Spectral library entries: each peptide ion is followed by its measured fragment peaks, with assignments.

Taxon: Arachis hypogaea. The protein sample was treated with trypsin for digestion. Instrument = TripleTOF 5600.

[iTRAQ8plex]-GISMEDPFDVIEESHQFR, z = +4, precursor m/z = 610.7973
110.068	28	?
136.072	23	?
141.100	9	?
143.077	20	?
159.096	13	?
163.103	9	?
175.114	14	?
187.106	10	?
191.081	12	?
201.180	29	?
203.181	13	?
215.134	10	?
217.127	24	?
219.185	12	?
219.196	10	?
245.127	10	?
257.088	12	?
259.091	55	?
263.102	19	?
304.158	9	?
304.222	9	?
305.211	13	intact tag
323.215	9	?
360.150	35	?
360.164	32	?
362.231	100	b1
418.292	10	?
420.240	11	?
431.222	19	?
447.317	14	a2
450.241	14	y3
451.327	20	?
459.226	18	internal PFDV
475.172	10	?
475.198	9	?
475.315	41	b2
475.335	10	?
482.203	9	internal ESHQ
544.342	40	b3-H2O
562.341	16	b3
562.361	31	?
564.397	13	?
570.279	9	y4-NH3
587.306	17	y4
665.408	9	?
674.326	10	?
674.346	20	y5
693.396	11	b4
724.339	13	?
750.478	9	?
752.373	9	y12++
803.381	30	y6
823.427	9	?
914.438	15	?
932.407	22	?
932.432	30	y7
932.456	11	?
937.458	16	b6
1045.520	30	y8
1046.550	15	?
1063.679	11	?
1144.554	13	y9
1144.630	10	?
1259.661	10	?
Probability: 99%

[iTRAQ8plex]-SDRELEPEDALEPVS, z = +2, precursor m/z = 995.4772
141.095	5	?
163.109	5	?
169.133	27	?
197.127	35	?
199.107	6	internal EP-CO
201.182	9	?
203.182	5	?
205.113	7	?
219.186	8	?
219.197	5	?
227.106	5	internal EP
284.166	5	y3-H2O
302.174	66	y3
305.214	10	intact tag
342.129	6	internal PED
376.246	28	?
392.244	5	b1
413.171	5	internal PEDA
431.216	9	y4
451.317	8	?
507.266	9	b2
655.310	13	?
663.378	6	b3
679.322	6	b9-H2O++
688.366	7	?
723.361	6	?
764.417	5	?
766.396	5	?
835.925	6	b12-H2O++
844.899	14	?
844.969	6	?
845.930	6	?
845.953	6	?
881.525	6	?
893.441	7	b13++
905.499	7	b5
943.467	8	?
956.451	5	y9
956.483	8	?
977.497	5	?
1006.541	7	?
1034.526	28	?
1034.534	7	b6
1034.567	21	?
1182.571	5	?
1260.651	8	b8
1277.659	6	?
1375.644	11	?
1375.671	55	b9
1375.696	14	?
1375.744	14	?
1428.730	6	?
1446.710	56	b10
1446.730	14	?
1559.792	40	b11
1559.867	7	?
1609.939	7	?
1660.847	9	a12
1688.836	100	b12
1785.909	19	b13
1884.962	25	b14
1971.986	11	?
1989.917	24	?
1990.269	10	?
Probability: 99%